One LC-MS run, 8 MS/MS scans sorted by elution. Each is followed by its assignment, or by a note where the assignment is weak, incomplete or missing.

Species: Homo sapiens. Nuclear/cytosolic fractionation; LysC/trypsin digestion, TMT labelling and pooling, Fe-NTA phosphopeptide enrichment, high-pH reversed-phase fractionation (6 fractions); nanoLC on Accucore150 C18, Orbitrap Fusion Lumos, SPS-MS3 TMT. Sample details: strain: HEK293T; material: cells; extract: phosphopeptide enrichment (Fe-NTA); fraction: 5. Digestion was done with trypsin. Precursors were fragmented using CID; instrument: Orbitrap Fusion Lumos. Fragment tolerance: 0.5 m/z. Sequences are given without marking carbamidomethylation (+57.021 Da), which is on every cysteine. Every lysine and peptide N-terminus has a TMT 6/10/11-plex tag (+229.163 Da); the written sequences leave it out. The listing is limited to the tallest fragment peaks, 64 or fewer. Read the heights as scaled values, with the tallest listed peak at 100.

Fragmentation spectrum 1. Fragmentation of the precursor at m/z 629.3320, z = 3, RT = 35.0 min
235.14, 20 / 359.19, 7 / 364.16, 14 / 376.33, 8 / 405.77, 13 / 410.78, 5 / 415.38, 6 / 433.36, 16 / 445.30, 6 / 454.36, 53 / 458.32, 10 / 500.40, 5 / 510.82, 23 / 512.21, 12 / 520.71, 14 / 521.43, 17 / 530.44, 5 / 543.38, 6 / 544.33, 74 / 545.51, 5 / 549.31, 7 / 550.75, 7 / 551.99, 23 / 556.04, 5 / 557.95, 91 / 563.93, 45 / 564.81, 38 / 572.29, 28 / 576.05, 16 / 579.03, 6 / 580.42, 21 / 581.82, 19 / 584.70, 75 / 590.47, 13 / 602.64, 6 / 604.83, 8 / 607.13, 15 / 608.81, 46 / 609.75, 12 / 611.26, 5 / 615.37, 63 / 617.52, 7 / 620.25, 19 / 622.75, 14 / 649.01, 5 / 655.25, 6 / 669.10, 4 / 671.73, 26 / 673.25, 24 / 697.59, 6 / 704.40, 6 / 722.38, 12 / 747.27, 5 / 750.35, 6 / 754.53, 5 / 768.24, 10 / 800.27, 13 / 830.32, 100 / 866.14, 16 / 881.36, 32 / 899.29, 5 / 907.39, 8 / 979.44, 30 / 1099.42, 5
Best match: SEGS[+79.9663]PVLPHEPAK
How sure: highly likely
Runners-up: S[+79.9663]EGSPVLPHEPAK [less likely]
Modifications: phosphorylation on S4
Matched intensity: 34%
Marked peaks (first sequence): y3 (544.33), y6^2 (454.36), y9^2 (608.81), b7-H3PO4 (881.36), b7 (979.44), b4-H3PO4 (572.29), y4 (673.25), y7^2 (510.82), b6 (866.14), b9^2 (607.13), b10-H3PO4^2 (622.75), y5^2 (405.77), b6-H3PO4 (768.24), y1 (376.33), y6 (907.39), y1-NH3 (359.19), y6-H2O^2 (445.30), y4-H2O (655.25), y3 M+1 (545.51)

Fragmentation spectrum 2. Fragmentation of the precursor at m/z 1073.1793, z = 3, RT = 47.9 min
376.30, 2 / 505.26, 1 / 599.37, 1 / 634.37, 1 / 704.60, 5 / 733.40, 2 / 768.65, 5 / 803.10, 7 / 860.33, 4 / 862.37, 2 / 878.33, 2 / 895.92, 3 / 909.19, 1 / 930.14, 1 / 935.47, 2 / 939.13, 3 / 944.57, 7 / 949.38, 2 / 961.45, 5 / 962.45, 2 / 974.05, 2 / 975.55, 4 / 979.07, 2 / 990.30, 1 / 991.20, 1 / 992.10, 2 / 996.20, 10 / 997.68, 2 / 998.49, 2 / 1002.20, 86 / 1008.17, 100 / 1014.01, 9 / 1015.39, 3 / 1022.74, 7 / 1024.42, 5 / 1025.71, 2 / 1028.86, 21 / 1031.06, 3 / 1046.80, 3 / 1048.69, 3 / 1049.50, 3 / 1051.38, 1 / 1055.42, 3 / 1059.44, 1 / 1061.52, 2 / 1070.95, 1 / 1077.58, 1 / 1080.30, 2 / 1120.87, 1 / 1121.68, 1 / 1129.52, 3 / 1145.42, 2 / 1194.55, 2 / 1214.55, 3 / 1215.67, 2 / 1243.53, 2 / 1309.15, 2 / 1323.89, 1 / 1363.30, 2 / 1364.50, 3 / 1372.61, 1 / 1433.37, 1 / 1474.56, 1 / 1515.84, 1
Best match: FSSQQAATKQS[+79.9663]NASS[+79.9663]DVEVEEK
How sure: about even
Runners-up: FSSQQAATKQS[+79.9663]NAS[+79.9663]SDVEVEEK [less likely]
Marked peaks (first sequence): b15-H3PO4^2 (1022.74), b11-H3PO4^2 (803.10), y6 (961.45), b10^2 (768.65), b9^2 (704.60), b13-H3PO4^2 (895.92), b14-H3PO4^2 (939.13), b16-H3PO4^2 (1080.30), y6 M+1 (962.45), y4 (733.40), b14-H2O^2 (979.07), y5 (862.37)

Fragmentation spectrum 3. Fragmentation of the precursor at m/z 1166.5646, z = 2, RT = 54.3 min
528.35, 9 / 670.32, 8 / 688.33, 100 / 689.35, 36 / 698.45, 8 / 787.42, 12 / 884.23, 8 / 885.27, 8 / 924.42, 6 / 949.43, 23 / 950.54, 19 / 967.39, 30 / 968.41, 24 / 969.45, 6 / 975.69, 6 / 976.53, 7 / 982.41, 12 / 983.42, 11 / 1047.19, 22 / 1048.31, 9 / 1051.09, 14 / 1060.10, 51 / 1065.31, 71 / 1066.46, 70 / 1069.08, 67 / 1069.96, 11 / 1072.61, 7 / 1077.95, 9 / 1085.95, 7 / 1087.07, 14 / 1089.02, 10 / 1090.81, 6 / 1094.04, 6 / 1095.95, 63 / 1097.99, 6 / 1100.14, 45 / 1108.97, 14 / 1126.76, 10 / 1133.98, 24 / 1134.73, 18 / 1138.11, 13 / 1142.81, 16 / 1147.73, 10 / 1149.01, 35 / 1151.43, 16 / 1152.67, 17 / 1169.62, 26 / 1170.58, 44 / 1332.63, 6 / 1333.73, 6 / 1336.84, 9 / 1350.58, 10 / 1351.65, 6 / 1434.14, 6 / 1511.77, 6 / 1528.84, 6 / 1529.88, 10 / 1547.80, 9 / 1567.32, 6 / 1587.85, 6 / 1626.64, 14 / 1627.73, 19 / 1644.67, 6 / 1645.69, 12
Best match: NLATS[+79.9663]ADT[+79.9663]PPSTVPGTGK
How sure: about even
Runners-up: NLAT[+79.9663]SADT[+79.9663]PPSTVPGTGK [less likely]
Marked peaks (first sequence): y5 (688.33), b8-H3PO4 (1065.31), y5 M+1 (689.35), y10 (1169.62), b13-NH3 (1627.73), y10-NH3 (1152.67), b13-H2O (1626.64), y6 (787.42), b7 (982.41), y11 (1350.58), b3 (528.35), b5-H3PO4 (698.45), y5-H2O (670.32), b7-H3PO4 (884.23), y9 (1072.61), y11 M+1 (1351.65), b13 (1644.67), y11-NH3 (1333.73), y8 (975.69), y11-H2O (1332.63)

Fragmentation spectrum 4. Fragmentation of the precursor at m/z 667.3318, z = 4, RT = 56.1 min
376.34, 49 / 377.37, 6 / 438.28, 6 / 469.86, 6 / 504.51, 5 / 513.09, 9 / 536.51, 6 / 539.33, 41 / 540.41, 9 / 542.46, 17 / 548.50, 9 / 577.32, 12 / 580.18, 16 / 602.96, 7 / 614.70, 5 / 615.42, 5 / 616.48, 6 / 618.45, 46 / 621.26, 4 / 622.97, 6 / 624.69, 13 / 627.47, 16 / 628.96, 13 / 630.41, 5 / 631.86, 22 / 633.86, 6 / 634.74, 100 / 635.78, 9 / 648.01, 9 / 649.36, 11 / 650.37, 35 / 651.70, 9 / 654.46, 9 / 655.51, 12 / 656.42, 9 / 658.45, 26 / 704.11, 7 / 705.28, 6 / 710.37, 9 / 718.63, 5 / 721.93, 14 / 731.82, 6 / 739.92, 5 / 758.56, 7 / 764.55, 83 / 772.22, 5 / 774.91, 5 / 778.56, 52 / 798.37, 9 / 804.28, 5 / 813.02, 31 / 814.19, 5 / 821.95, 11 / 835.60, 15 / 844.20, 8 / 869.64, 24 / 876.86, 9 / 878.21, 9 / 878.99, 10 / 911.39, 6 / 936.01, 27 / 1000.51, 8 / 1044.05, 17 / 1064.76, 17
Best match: RTGSNIS[+79.9663]GASSDISLDEQYK
How sure: less likely
Runners-up: RTGSNISGASS[+79.9663]DISLDEQYK [less likely]; RTGSNISGAS[+79.9663]SDISLDEQYK [less likely]; RTGS[+79.9663]NISGASSDISLDEQYK [less likely]
Marked peaks (first sequence): b13^2 (778.56), y1 (376.34), y2 (539.33), y3-NH3 (650.37), b16^2 (936.01), b15-H2O^2 (869.64), b18^2 (1064.76), b12^2 (721.93), b11-H2O^2 (655.51), b9^2 (577.32), y3-H2O (649.36), y2 M+1 (540.41), y6^2 or b7^2 (513.09), b17^2 (1000.51), y1 M+1 (377.37), y5 (911.39), b11-H3PO4^2 (615.42)

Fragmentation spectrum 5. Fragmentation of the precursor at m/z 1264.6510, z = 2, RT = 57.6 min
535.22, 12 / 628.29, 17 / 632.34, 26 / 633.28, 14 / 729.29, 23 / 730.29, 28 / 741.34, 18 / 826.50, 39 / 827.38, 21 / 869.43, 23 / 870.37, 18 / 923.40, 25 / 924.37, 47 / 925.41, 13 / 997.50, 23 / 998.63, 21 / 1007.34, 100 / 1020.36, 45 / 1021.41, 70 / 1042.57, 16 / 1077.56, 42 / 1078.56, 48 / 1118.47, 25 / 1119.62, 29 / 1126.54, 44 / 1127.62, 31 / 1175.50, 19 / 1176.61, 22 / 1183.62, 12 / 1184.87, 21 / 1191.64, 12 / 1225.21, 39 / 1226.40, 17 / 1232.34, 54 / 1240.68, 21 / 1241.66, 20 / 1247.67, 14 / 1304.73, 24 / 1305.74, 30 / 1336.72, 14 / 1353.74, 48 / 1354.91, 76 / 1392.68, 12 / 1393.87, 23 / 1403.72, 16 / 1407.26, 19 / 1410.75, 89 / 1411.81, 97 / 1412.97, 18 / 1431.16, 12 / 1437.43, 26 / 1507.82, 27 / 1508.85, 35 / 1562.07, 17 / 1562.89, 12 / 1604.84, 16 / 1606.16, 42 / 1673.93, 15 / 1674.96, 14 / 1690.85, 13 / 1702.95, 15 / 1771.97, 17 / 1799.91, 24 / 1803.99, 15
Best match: AAQQLQQEGGLGPPPPPPPS[+79.9663]PR
How sure: almost certain
Modifications: phosphorylation on S20
Matched intensity: 52%
Marked peaks: b12 M+1 (1411.81), b12 (1410.75), y9 (1021.41), b11 (1353.74), y8 (924.37), b8 (1126.54), y11-H3PO4 (1077.56), y8-H3PO4 (826.50), b8 M+1 (1127.62), y6 (730.29), b13 (1507.82), y6-H3PO4 (632.34), y10 (1118.47), y9-H3PO4 (923.40), y14-H3PO4 (1304.73), y7-H3PO4 (729.29), b6 (869.43), b7 (997.50), b10 (1240.68), y7 (827.38), b10 M+1 (1241.66), y11 (1175.50), b5 (741.34), b4 (628.29), b14 (1604.84), y5 (633.28), b11-NH3 (1336.72), y13-H3PO4 (1247.67), y8 M+1 (925.41), b9 (1183.62), y5-H3PO4 (535.22), b12-H2O (1392.68)

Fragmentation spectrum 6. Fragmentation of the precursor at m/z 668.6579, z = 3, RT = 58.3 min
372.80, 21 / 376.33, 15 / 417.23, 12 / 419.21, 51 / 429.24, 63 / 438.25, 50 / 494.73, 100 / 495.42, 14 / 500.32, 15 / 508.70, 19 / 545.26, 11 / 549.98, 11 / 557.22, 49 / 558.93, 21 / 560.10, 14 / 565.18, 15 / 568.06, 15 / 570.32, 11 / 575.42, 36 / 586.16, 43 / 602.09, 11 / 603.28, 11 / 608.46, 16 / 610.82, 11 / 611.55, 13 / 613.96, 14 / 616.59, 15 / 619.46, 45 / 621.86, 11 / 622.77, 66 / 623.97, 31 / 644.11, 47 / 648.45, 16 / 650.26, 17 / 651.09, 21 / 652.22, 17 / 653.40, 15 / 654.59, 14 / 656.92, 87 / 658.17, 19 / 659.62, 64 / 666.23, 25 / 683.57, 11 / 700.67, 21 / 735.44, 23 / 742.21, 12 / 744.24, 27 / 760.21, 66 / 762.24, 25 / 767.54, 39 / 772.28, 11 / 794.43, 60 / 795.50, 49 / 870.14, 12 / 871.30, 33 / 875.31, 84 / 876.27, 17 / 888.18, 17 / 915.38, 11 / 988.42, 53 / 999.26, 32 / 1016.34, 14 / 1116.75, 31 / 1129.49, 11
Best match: TESQSLLQQSSS[+79.9663]PFR
How sure: highly likely
Runners-up: TESQSLLQQSS[+79.9663]SPFR [less likely]
Modifications: phosphorylation on S12
Matched intensity: 38%
Marked peaks (first sequence): b7^2 (494.73), b6 (875.31), y6 (760.21), b9^2 (622.77), b7 (988.42), y3 (419.21), y4 (586.16), b5-H2O or b12-H3PO4^2 (744.24), b5 (762.24), b10^2 (666.23), b8^2 (558.93), y8^2 (508.70), y7 (888.18), b6 M+1 (876.27), y4-H2O (568.06), y9^2 (565.18), y8 (1016.34), y6-H2O (742.21), y9 (1129.49), b14^2 (915.38), y10^2 (621.86)

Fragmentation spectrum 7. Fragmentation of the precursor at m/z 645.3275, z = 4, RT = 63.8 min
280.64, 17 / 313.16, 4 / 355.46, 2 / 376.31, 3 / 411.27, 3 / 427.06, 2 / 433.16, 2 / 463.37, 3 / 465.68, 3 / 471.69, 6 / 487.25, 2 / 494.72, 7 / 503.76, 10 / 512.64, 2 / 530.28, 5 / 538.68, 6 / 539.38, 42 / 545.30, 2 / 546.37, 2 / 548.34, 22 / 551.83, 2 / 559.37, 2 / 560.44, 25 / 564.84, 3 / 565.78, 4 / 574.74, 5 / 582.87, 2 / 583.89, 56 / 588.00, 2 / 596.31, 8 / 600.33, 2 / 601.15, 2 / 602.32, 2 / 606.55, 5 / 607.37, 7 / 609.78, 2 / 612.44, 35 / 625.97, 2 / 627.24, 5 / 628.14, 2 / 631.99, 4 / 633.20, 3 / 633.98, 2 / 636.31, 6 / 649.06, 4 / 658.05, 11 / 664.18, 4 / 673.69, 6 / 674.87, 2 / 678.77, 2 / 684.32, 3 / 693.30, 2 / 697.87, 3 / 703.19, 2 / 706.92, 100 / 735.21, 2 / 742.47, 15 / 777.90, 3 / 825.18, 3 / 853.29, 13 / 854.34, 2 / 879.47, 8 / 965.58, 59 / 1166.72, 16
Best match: S[+79.9663]PAVATSTAAPPPPSS[+79.9663]PLPSK
How sure: more likely than not
Runners-up: S[+79.9663]PAVATSTAAPPPPS[+79.9663]SPLPSK [less likely]
Marked peaks (first sequence): y11^2 (706.92), b10^2 (583.89), y3 (560.44), b10 (1166.72), y12^2 (742.47), y11-H3PO4^2 (658.05), y4 (673.69), b12-H3PO4^2 (631.99), y2 (463.37), y1 (376.31), y4 M+1 (674.87)

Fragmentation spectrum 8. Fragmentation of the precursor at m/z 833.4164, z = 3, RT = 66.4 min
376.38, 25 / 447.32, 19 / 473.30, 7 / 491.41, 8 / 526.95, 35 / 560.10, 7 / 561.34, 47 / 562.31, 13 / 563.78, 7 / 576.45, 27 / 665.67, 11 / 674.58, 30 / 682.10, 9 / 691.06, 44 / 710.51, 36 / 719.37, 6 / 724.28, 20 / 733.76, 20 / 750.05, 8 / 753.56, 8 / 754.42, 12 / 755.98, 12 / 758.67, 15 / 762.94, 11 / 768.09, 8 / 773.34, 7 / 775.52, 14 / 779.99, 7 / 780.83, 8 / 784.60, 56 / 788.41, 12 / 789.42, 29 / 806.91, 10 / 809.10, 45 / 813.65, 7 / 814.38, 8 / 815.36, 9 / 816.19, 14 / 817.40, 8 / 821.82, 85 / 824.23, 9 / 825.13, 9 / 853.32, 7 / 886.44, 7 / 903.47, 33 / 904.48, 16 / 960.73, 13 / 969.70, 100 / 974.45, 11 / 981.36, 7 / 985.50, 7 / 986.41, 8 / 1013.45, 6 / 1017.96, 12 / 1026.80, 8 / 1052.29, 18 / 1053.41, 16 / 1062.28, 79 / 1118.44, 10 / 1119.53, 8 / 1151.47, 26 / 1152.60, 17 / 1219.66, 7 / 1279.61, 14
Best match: S[+79.9663]PMVEQAVQTGSADNLNAK
How sure: almost certain
Modifications: phosphorylation on S1
Matched intensity: 57%
Marked peaks: b16^2 (969.70), b18^2 (1062.28), y3 (561.34), b10^2 (691.06), b11-H2O^2 (710.51), b7^2 (526.95), y6 (903.47), y11^2 (674.58), b13-H2O^2 (789.42), b8 (1151.47), y1 (376.38), b4 (724.28), y2 (447.32), b8 M+1 (1152.60), y6 M+1 (904.48), b9 (1279.61), y3 M+1 (562.31), y5 (788.41), y7 (974.45), b12^2 (762.94), b14-H3PO4^2 (806.91), y9 (1118.44), y9 M+1 (1119.53), y14-H2O^2 (814.38), b6 (981.36), y6-NH3 (886.44), y10 (1219.66), b5 (853.32), b18-H3PO4^2 (1013.45), b11^2 (719.37)